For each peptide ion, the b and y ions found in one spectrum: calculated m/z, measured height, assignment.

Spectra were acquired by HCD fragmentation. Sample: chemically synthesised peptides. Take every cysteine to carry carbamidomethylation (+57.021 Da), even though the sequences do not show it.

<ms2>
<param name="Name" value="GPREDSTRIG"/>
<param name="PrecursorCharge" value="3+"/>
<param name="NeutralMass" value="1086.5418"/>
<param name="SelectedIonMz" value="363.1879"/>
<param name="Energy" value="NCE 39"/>
<mzs>155.081 156.095 189.123 311.183 345.224 440.225 446.272 450.220 467.241 506.762 515.767 533.304 555.252 648.331 777.374</mzs>
<intensities>14 8 18 39 61 21 100 7 32 4 10 78 29 14 6</intensities>
<annotation>"b2" "b3(2+)" "y2" "b3" "y3" "b4" "y4" "b8(2+)" "y8(2+)" "b9(2+)" "y9(2+)" "y5" "b5" "y6" "y7"</annotation>
</ms2>

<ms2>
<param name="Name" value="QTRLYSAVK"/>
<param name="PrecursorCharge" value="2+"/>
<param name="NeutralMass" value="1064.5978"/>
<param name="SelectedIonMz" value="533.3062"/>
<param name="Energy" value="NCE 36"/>
<mzs>147.113 246.181 317.218 331.685 375.201 386.215 404.250 410.719 499.299 567.314 662.362 680.398 749.394 820.431 836.499 919.500 937.547</mzs>
<intensities>66 17 3 2 4 7 5 1 2 2 8 1 25 100 1 28 6</intensities>
<annotation>"y1" "y2" "y3" "b5(2+)" "b6(2+)" "b3" "y4" "b7(2+)" "b4" "y5" "b5" "y6" "b6" "b7" "y7" "b8" "y8"</annotation>
</ms2>

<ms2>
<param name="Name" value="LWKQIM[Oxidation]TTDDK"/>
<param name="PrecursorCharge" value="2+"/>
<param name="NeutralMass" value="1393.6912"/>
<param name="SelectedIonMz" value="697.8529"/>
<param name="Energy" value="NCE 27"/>
<mzs>147.113 262.140 300.171 377.167 428.266 478.214 548.271 556.324 579.262 624.800 641.311 669.408 726.297 816.444 839.382 917.491 967.440 1095.535 1133.566 1248.593</mzs>
<intensities>15 43 53 8 7 6 100 20 14 3 44 9 23 4 29 2 51 57 16 7</intensities>
<annotation>"y1" "y2" "b2" "y3" "b3" "y4" "y9(2+)" "b4" "y5" "b10(2+)" "y10(2+)" "b5" "y6" "b6" "y7" "b7" "y8" "y9" "b9" "b10"</annotation>
</ms2>

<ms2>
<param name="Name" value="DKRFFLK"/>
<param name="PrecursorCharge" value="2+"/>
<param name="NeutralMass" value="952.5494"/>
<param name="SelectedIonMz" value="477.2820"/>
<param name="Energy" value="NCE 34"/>
<mzs>147.113 244.129 260.197 274.153 347.687 355.721 400.230 404.229 407.265 419.769 547.299 554.334 694.367 710.435 807.451</mzs>
<intensities>100 3 25 1 7 3 19 9 4 70 19 6 75 26 61</intensities>
<annotation>"y1" "b2" "y2" "b4(2+)" "b5(2+)" "y5(2+)" "b3" "b6(2+)" "y3" "y6(2+)" "b4" "y4" "b5" "y5" "b6"</annotation>
</ms2>

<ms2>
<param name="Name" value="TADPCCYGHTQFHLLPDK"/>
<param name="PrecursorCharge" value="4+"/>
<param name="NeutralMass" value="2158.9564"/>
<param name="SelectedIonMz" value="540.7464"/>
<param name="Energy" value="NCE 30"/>
<mzs>147.113 173.092 262.140 288.119 359.193 361.713 472.277 549.801 585.361 592.605 618.330 624.956 646.841 663.298 722.420 728.373 808.388 869.488 888.403 936.930 1098.594</mzs>
<intensities>18 42 5 20 51 2 11 6 5 11 3 100 15 26 5 10 20 5 25 5 3</intensities>
<annotation>"y1" "b2" "y2" "b3" "y3" "y6(2+)" "y4" "y9(2+)" "y5" "y14(3+)" "y10(2+)" "y15(3+)" "y11(2+)" "y16(3+)" "y6" "y12(2+)" "y13(2+)" "y7" "y14(2+)" "y15(2+)" "y9"</annotation>
</ms2>

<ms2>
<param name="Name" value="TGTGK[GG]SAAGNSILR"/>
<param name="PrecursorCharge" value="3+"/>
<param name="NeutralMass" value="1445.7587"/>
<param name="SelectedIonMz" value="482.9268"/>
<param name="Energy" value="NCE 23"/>
<mzs>159.076 175.119 244.663 260.124 280.145 288.203 301.685 330.195 359.180 365.714 394.698 401.287 423.209 444.749 480.231 488.319 523.747 559.283 565.817 594.328 602.362 636.831 644.852 646.315 659.383 673.363 717.353 730.421 788.390 801.458 845.411 888.490</mzs>
<intensities>36 9 4 12 3 27 9 4 9 16 16 28 3 4 5 50 6 14 11 33 37 8 57 7 100 26 20 48 14 9 10 15</intensities>
<annotation>"b2" "y1" "y4(2+)" "b3" "b5(2+)" "y2" "y5(2+)" "y6(2+)" "b7(2+)" "y7(2+)" "b8(2+)" "y3" "b9(2+)" "y9(2+)" "b10(2+)" "y4" "b11(2+)" "b5" "y10(2+)" "y11(2+)" "y5" "b13(2+)" "y12(2+)" "b6" "y6" "y13(2+)" "b7" "y7" "b8" "y8" "b9" "y9"</annotation>
</ms2>

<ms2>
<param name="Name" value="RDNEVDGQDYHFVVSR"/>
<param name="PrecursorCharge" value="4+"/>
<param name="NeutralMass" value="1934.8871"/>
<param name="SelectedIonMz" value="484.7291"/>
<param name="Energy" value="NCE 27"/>
<mzs>175.119 258.114 262.151 272.135 307.648 361.219 372.711 386.178 441.542 454.243 460.288 511.756 515.221 575.786 604.296 607.356 614.289 661.810 711.344 729.316 744.415 907.478 1022.505</mzs>
<intensities>3 5 4 2 2 7 5 17 1 7 6 14 100 4 31 13 7 80 4 3 11 4 5</intensities>
<annotation>"y1" "b4(2+)" "y2" "b2" "b5(2+)" "y3" "y6(2+)" "b3" "y11(3+)" "y7(2+)" "y4" "y8(2+)" "b4" "y9(2+)" "y10(2+)" "y5" "b5" "y11(2+)" "y12(2+)" "b6" "y6" "y7" "y8"</annotation>
</ms2>

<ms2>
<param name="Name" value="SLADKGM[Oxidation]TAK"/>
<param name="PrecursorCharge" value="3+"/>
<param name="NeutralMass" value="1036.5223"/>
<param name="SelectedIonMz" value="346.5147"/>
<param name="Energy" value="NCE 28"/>
<mzs>147.113 201.123 218.150 319.198 326.178 383.692 410.697 419.210 466.233 475.752 523.254 651.349 766.376</mzs>
<intensities>45 30 9 5 44 35 4 100 4 6 66 28 11</intensities>
<annotation>"y1" "b2" "y2" "y3" "y6(2+)" "y7(2+)" "b8(2+)" "y8(2+)" "y4" "y9(2+)" "y5" "y6" "y7"</annotation>
</ms2>

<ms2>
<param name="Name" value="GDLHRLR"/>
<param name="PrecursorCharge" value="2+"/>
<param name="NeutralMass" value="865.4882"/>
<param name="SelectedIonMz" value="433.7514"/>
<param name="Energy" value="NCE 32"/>
<mzs>173.056 175.119 288.203 291.185 347.727 405.241 423.199 444.304 579.300 581.363 692.384</mzs>
<intensities>2 20 6 10 100 2 2 2 7 2 3</intensities>
<annotation>"b2" "y1" "y2" "y4(2+)" "y5(2+)" "y6(2+)" "b4" "y3" "b5" "y4" "b6"</annotation>
</ms2>

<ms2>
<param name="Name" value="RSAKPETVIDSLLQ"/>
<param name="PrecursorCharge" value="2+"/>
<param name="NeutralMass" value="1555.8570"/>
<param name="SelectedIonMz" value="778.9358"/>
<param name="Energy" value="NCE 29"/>
<mzs>147.076 244.140 260.160 443.272 491.788 549.301 592.817 649.359 669.368 688.388 705.901 770.416 869.484 982.568 1097.595 1184.627 1297.711 1410.795</mzs>
<intensities>64 10 68 30 12 23 58 93 16 13 100 39 20 34 22 34 59 59</intensities>
<annotation>"y1" "b2" "y2" "b4" "b9(2+)" "b10(2+)" "b11(2+)" "b12(2+)" "b6" "y6" "b13(2+)" "b7" "b8" "b9" "b10" "b11" "b12" "b13"</annotation>
</ms2>